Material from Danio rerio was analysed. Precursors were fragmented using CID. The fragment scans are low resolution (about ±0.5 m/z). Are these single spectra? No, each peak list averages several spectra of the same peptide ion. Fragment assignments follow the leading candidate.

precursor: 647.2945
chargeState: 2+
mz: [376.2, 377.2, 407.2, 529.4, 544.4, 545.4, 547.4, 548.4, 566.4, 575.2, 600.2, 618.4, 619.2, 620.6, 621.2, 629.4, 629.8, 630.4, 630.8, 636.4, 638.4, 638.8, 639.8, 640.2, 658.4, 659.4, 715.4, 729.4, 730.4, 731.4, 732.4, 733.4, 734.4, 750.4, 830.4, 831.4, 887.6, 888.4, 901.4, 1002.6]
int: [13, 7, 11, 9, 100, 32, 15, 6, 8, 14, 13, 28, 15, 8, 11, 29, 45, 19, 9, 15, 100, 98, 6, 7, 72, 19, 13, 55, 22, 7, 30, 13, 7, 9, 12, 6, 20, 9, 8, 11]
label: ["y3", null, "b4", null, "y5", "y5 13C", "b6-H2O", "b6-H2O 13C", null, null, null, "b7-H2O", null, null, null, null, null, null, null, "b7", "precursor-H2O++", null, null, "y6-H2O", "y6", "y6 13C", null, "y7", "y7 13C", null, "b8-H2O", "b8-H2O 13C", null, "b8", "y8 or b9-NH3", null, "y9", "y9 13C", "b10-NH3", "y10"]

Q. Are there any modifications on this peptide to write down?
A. Nope.

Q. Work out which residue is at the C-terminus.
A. R = arginine.

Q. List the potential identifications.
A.
- GSFDGTANPASNR (very strong)